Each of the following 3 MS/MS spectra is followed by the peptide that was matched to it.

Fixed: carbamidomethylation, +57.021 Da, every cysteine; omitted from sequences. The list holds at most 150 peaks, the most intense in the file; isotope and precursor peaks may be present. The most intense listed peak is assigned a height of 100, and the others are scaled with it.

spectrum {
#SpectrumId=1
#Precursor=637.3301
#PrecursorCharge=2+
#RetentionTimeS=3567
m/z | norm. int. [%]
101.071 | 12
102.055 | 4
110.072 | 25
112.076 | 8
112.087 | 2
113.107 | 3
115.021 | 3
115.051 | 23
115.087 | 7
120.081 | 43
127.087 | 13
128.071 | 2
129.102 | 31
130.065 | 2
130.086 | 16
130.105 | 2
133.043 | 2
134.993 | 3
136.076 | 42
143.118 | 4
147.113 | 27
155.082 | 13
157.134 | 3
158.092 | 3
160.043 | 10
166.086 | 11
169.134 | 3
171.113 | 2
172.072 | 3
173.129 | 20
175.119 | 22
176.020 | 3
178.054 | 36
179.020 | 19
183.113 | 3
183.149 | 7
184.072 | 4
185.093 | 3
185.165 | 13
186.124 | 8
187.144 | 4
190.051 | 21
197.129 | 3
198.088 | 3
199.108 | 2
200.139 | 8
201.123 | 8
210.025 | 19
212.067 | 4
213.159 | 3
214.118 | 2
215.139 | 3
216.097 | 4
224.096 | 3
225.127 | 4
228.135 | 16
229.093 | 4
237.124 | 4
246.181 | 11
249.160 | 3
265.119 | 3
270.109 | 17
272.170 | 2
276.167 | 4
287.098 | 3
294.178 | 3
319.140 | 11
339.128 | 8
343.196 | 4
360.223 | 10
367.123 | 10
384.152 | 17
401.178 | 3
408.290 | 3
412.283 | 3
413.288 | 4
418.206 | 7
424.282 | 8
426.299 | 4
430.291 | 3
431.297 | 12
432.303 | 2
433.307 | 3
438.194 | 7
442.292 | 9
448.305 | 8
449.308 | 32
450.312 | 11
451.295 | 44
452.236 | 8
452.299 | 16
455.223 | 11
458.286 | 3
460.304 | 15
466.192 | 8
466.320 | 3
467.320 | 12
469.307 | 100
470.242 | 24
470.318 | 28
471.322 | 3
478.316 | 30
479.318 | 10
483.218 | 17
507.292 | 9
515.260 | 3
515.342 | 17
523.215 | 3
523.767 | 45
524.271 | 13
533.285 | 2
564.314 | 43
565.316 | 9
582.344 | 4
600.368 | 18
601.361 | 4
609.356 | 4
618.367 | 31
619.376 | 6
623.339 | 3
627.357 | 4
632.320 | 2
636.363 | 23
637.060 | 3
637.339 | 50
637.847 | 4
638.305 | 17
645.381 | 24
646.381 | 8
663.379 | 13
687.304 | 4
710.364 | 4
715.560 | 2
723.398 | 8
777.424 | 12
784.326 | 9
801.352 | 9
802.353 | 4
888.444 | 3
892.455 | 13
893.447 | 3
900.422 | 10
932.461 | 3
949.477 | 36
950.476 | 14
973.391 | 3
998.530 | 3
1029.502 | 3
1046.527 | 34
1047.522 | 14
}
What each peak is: 147.113 (y1 +K), 246.181 (y2 +V), 360.223 (y3 +N), 507.292 (y4 +F), 564.314 (y5 +G), 663.379 (y6 +V), 777.424 (y7 +N), 892.455 (y8 +D), 949.477 (y9 +G), 1046.527 (y10 +P), 523.767 (y10(2+)), 115.051 (b1 +[Carbamyl]-A), 228.135 (b2 +L), 129.102 (y1-18), 130.086 (y1-17), 343.196 (y3-17), 932.461 (y9-17), 1029.502 (y10-17), 515.260 (y10-17(2+)), 200.139 (a2), 270.109 (int. PGD), 287.098 (int. GDN), 319.140 (int. GFN), 384.152 (int. PGDN), 418.206 (int. NVGF), 483.218 (int. PGDNV), 120.081 (immonium F), 130.105 (y1-18 M+1), 524.271 (y10(2+) M+1), 565.316 (y5 M+1), 950.476 (y9 M+1), 1047.522 (y10 M+1)
Proposed peptide: [Carbamyl]-ALPGDNVGFNVK (0.99)

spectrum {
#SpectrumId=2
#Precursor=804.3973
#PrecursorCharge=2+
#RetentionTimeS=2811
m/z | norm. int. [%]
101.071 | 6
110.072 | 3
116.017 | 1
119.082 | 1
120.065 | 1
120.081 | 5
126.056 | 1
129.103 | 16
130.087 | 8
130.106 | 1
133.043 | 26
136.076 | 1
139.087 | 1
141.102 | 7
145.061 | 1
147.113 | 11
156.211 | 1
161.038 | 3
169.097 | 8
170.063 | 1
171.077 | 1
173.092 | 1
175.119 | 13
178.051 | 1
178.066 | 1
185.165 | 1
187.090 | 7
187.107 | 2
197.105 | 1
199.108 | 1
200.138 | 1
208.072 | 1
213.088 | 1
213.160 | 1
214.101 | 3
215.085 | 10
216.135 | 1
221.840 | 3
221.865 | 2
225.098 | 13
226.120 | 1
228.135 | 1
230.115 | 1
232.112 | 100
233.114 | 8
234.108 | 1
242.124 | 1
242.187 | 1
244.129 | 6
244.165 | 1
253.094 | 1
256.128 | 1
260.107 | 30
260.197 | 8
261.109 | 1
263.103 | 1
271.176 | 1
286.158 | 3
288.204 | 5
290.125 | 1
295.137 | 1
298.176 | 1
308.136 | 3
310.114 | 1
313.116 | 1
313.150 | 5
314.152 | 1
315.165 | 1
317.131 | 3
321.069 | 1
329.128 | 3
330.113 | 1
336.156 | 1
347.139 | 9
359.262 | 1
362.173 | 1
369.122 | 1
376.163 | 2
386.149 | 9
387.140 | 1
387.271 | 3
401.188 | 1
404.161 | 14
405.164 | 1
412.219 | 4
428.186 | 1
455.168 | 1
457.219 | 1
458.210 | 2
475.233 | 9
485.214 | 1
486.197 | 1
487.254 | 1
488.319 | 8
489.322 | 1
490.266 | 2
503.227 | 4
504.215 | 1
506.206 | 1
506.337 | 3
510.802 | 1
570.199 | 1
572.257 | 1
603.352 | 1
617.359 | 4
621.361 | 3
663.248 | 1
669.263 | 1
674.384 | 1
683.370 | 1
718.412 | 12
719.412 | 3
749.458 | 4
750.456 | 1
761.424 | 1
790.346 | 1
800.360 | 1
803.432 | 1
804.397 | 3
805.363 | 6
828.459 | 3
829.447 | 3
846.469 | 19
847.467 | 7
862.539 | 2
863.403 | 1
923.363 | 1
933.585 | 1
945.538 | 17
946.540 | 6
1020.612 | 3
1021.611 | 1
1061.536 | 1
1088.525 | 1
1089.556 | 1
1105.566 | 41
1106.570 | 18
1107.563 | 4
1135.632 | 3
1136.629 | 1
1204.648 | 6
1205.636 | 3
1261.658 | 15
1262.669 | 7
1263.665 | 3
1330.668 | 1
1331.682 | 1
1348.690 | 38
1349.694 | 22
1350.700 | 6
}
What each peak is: 175.119 (y1 +R), 288.204 (y2 +L), 387.271 (y3 +V), 488.319 (y4 +T), 617.359 (y5 +E), 718.412 (y6 +T), 846.469 (y7 +Q), 945.538 (y8 +V), 1105.566 (y9 +C), 1204.648 (y10 +V), 1261.658 (y11 +G), 1348.690 (y12 +S), 260.107 (b2 +CV), 347.139 (b3 +S), 404.161 (b4 +G), 503.227 (b5 +V), 271.176 (y2-17), 828.459 (y7-18), 829.447 (y7-17), 1330.668 (y12-18), 329.128 (b3-18), 386.149 (b4-18), 485.214 (b5-18), 133.043 (a1), 232.112 (a2), 376.163 (a4), 475.233 (a5), 804.397 (prec(2+)), 145.061 (int. SG), 169.097 (int. VS-18), 185.165 (int. VL-28), 187.107 (int. VS), 200.138 (int. VQ-28), 213.160 (int. VL), 226.120 (int. VSG-18), 228.135 (int. VQ), 230.115 (int. QT), 244.129 (int. VSG), 101.071 (immonium Q), 233.114 (a2 M+1), 261.109 (b2 M+1), 405.164 (b4 M+1), 489.322 (y4 M+1), 719.412 (y6 M+1), 847.467 (y7 M+1), 946.540 (y8 M+1), 1106.570 (y9 M+1), 1262.669 (y11 M+1), 1263.665 (y11 M+2), 1331.682 (y12-18 M+1), 1349.694 (y12 M+1), 1350.700 (y12 M+2)
Proposed peptide: CVSGVCVQTETVLR (0.99)

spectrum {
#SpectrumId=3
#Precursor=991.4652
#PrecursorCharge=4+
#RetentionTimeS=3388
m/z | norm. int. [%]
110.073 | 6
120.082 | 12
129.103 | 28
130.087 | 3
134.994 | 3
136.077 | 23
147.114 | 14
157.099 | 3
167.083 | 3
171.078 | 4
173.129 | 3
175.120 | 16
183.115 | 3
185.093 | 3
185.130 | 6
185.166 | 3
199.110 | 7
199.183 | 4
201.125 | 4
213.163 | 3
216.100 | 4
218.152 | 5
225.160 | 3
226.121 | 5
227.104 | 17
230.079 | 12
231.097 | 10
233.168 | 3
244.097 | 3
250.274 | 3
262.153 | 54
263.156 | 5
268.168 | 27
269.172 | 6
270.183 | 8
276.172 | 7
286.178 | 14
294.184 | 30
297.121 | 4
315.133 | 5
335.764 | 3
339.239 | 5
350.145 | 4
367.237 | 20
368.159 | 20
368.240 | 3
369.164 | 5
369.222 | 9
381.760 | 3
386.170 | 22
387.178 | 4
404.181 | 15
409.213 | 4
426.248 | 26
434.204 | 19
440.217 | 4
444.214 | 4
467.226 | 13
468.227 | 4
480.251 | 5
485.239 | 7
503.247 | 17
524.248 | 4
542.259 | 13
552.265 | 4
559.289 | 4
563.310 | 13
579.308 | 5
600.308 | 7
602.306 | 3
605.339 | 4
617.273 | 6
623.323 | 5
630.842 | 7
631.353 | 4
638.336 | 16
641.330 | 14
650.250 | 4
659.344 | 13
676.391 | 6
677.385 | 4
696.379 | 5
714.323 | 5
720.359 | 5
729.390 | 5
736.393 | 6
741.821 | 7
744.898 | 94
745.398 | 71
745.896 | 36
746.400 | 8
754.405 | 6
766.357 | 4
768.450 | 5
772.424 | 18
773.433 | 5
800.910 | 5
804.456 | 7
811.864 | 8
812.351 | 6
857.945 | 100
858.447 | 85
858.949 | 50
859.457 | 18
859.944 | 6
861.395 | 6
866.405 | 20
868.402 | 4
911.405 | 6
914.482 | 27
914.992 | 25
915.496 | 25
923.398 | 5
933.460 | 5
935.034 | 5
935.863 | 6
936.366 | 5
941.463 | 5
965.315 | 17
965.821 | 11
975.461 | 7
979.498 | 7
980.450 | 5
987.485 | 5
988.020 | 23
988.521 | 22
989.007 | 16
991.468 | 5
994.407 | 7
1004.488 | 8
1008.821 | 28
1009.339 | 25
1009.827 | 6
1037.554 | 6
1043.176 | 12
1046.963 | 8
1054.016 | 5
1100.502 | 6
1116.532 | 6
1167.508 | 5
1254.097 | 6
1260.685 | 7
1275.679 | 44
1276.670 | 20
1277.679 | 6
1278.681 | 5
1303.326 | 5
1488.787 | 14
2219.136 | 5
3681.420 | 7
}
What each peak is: 175.120 (y1 +R), 369.222 (y3 +PP), 426.248 (y4 +G), 563.310 (y5 +H), 676.391 (y6 +L), 804.456 (y7 +Q), 1260.685 (y12), 630.842 (y12(2+)), 696.379 (y13(2+) +M), 1488.787 (y14 +P), 744.898 (y14(2+)), 857.945 (y16(2+) +PE), 914.482 (y17(2+) +L), 988.020 (y18(2+) +F), 1037.554 (y19(2+) +V), 736.393 (y14-17(2+)), 800.910 (y15-17(2+)), 979.498 (y18-17(2+)), 216.100 (b3-17(2+)), 991.468 (prec(4+)), 110.073 (immonium H), 120.082 (immonium F), 136.077 (immonium Y), 745.398 (y14(2+) M+1), 745.896 (y14(2+) M+2), 746.400 (y14(2+) M+3), 858.447 (y16(2+) M+1), 858.949 (y16(2+) M+2), 859.457 (y16(2+) M+3), 988.521 (y18(2+) M+1)
Proposed peptide: [Carbamyl]-EFKVDSDDQWGEYSCVFLPEPMGTANIQLHGPPR (0.90)

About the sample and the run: Source species: Homo sapiens. Ions fragmented via HCD.